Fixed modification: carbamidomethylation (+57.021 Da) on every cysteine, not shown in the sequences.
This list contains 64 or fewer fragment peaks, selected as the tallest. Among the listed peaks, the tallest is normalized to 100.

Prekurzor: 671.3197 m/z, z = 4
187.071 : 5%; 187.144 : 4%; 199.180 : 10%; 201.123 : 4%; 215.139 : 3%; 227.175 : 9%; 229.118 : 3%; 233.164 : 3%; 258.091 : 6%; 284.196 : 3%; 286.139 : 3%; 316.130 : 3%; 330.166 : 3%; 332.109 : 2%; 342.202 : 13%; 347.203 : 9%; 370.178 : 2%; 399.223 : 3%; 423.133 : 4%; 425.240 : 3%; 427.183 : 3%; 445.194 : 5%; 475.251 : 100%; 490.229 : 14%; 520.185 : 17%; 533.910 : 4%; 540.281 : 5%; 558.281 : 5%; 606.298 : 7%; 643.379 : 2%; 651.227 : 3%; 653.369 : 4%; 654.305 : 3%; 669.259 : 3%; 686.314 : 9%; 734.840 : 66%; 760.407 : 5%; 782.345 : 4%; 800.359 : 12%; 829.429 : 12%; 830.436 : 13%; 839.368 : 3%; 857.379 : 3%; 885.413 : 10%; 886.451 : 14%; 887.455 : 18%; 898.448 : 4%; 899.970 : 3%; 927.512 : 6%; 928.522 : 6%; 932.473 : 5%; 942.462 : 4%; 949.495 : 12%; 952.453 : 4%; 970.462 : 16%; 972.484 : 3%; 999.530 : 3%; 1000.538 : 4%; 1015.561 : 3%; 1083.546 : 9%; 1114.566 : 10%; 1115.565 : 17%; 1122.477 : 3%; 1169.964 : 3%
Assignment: GEGQWEILGIMPCFDPPRHDTAR (90%)
Precursor mass error: +0.7 ppm | Share of listed intensity explained: 62% | Cleavages seen: 10 of 22 | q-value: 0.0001 | Source protein: Plasma membrane ATPase (CTHT_0008510, G0S027) | Residues: 517-539 | Observed mass: 2681.250 Da | Residues the ladder does not order: G1-E2, G3-I7, F14-D15, P16-D20, T21-R23
Identified fragments: 347.203 is y3; 949.495 is y8; 475.251 is y8^2; 606.298 is y10^2; 686.314 is y11^2; 734.840 is y12^2; 490.229 is y12^3; 533.910 is y13^3; 885.413 is y15^2; 187.071 is b2; 800.359 is b7; 970.462 is b9; 1083.546 is b10; 932.473 is y8-NH3; 669.259 is b6-H2O; 782.345 is b7-H2O; 952.453 is b9-H2O; 942.462 is a9; 199.180 is int. IL-CO; 227.175 is int. IL; 258.091 is int. PC; 284.196 is int. ILG; 316.130 is int. WE; 423.133 is int. CFD; 520.185 is int. PCFD

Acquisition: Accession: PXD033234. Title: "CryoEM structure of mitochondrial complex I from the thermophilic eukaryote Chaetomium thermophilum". The material is from Thermochaetoides thermophila. Experimental condition: material: purified mitochondrial complex I. Proteolysis: trypsin. Tandem mass spectra were obtained on Orbitrap Fusion Lumos by means of HCD fragmentation.